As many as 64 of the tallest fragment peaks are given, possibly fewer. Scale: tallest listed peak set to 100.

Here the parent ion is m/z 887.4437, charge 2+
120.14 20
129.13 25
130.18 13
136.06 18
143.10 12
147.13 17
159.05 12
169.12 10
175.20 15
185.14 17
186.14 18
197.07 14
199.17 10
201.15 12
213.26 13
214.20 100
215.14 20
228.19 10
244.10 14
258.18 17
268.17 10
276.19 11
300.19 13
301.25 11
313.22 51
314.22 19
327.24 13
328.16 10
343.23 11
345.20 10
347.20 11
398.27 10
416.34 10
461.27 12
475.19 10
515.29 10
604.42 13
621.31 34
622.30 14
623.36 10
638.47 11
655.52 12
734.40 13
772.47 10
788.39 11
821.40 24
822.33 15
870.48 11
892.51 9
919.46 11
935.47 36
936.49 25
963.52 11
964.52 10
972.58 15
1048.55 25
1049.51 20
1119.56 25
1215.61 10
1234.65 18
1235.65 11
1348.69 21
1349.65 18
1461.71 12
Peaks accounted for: 214.20 = b2 | 313.22 = b3 | 935.47 = y8 | 621.31 = y5 | 129.13 = y1-H2O | 1119.56 = y10 | 1048.55 = y9 | 821.40 = y7 | 1348.69 = y12 | 1049.51 = y9 iso1 | 1349.65 = y12 iso1 | 186.14 = a2 | 1234.65 = y11 | 258.18 = y2-H2O | 147.13 = y1 | 822.33 = y7 iso1 | 622.30 = y5 iso1 | 197.07 = b2-NH3 | 734.40 = y6 | 461.27 = y4 | 655.52 = b6 | 1461.71 = y13 | 276.19 = y2 | 347.20 = y3 | 1235.65 = y11 iso1 | 398.27 = a4
Peptide: VNVLNDALNSIC[Carbamidomethyl]NAEK
Probability correct: 99%
Other candidates: -
Modifications: carbamidomethylation on C12
Mass error: +0.1 ppm
Intensity explained: 55%
Bond coverage: 14 of 15
Order not shown by the fragments: V1-N2

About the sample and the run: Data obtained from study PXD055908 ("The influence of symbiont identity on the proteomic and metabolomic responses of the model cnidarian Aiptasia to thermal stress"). The biological material was derived from Exaiptasia diaphana. Recorded for this sample: material: host tissue fraction (symbionts removed). The peptides result from digestion with trypsin. Instrument: Orbitrap Fusion Lumos, HCD. MS2 resolution: low (0.5 m/z tolerance).